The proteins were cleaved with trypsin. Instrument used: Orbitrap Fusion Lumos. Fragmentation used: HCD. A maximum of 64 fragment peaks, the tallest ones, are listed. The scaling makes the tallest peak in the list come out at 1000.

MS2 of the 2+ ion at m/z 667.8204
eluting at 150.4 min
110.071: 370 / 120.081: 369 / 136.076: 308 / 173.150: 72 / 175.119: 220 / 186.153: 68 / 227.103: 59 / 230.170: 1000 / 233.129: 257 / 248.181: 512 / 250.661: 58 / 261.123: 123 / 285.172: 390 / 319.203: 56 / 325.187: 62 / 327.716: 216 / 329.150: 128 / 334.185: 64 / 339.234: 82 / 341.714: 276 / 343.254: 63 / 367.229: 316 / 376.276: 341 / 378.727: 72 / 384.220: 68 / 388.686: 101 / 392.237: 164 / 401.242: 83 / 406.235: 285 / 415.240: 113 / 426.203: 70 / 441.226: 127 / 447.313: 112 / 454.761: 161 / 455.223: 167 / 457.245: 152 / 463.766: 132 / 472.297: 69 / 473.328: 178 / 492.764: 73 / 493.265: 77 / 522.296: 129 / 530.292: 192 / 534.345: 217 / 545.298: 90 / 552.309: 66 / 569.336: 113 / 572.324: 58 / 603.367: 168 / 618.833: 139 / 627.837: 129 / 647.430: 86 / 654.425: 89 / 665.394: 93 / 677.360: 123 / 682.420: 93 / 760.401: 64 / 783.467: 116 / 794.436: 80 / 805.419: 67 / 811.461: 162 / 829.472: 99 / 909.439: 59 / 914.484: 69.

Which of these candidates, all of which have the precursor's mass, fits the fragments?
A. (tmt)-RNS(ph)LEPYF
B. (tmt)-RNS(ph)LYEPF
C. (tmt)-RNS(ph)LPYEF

Which one? A, (tmt)-RNS(ph)LEPYF. Matching the b and y ions to the spectrum gives 4 for A, 0 for B and 0 for C.

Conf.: very strong, 99%
Fragment matches:
m/z 329.150: y2 +YF
m/z 426.203: y3 +P
m/z 909.439: b5
m/z 455.223: b5^2+
m/z 569.336: b3-H3PO4
m/z 682.420: b4-H3PO4
m/z 341.714: b4-H3PO4^2+
m/z 811.461: b5-H3PO4
m/z 406.235: b5-H3PO4^2+
m/z 454.761: b6-H3PO4^2+
m/z 618.833: p-H3PO4^2+
m/z 120.081: imm. F
m/z 136.076: imm. Y
m/z 230.170: cleaved tag